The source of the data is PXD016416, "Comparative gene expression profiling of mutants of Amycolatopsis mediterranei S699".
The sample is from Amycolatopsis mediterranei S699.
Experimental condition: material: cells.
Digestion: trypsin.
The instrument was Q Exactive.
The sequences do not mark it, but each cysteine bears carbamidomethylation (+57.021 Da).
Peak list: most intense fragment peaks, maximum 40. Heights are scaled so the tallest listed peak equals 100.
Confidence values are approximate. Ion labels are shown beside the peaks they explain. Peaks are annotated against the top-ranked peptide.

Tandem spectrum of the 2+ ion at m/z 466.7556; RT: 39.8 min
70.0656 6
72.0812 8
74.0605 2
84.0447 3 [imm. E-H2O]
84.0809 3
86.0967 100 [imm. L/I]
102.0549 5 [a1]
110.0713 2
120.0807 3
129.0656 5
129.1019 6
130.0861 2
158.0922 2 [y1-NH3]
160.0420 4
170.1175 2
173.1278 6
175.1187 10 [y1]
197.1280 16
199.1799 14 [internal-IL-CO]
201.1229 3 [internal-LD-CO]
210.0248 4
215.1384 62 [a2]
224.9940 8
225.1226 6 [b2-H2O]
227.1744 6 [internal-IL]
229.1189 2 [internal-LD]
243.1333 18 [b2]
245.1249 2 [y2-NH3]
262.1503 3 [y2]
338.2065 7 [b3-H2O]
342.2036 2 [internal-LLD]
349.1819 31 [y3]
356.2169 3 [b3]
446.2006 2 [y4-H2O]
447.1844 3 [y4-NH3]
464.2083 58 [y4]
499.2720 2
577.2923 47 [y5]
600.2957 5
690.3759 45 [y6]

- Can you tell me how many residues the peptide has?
  The peptide is 8 residues long.

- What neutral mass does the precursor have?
  Take the m/z, subtract 1.00728, multiply what remains by 2, and you get 931.497 Da.

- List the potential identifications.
  EILLDSSR, very strong

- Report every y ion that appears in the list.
  y1, y2, y3, y4, y5 and y6.